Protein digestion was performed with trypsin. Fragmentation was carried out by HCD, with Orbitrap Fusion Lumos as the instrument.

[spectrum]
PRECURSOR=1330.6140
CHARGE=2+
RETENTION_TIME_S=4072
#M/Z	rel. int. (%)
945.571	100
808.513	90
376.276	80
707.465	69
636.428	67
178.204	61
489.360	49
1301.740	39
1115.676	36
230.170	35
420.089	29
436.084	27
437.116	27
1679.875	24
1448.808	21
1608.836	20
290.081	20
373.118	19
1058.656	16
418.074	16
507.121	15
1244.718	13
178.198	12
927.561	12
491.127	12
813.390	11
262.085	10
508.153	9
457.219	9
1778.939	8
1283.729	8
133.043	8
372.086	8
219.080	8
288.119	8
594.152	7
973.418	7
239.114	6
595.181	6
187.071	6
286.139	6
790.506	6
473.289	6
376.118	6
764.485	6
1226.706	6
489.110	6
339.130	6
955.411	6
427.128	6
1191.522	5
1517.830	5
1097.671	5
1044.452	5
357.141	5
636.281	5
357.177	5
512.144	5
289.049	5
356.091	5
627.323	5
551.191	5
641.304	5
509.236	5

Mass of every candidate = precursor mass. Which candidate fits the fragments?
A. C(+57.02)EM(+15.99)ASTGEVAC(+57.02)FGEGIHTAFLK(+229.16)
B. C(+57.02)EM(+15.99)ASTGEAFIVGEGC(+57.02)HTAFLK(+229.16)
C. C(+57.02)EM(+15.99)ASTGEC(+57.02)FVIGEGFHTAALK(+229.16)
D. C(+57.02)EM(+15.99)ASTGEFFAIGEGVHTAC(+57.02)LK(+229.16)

A; C(+57.02)EM(+15.99)ASTGEVAC(+57.02)FGEGIHTAFLK(+229.16). Matched b and y ion counts: 18 for A, 11 for B, 7 for C and 7 for D.

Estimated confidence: high
Assignments:
ion	m/z
y1	376.276
y2	489.360
y3	636.428
y4	707.465
y5	808.513
y6	945.571
y7	1058.656
y8	1115.676
y9	1244.718
y10	1301.740
y11	1448.808
y12	1608.836
y13	1679.875
y14	1778.939
b2	290.081
b3	437.116
b4	508.153
b5	595.181
y5-H2O	790.506
y6-H2O	927.561
y8-H2O	1097.671
y9-H2O	1226.706
y10-H2O	1283.729
b3-CH4SO	373.118
a1	133.043
a2	262.085
internal GE	187.071
internal M(+15.99)A	219.080
internal HT	239.114
internal GEV	286.139
internal TGE	288.119
internal GEVA	357.177
internal HTAF	457.219
cleaved tag	230.170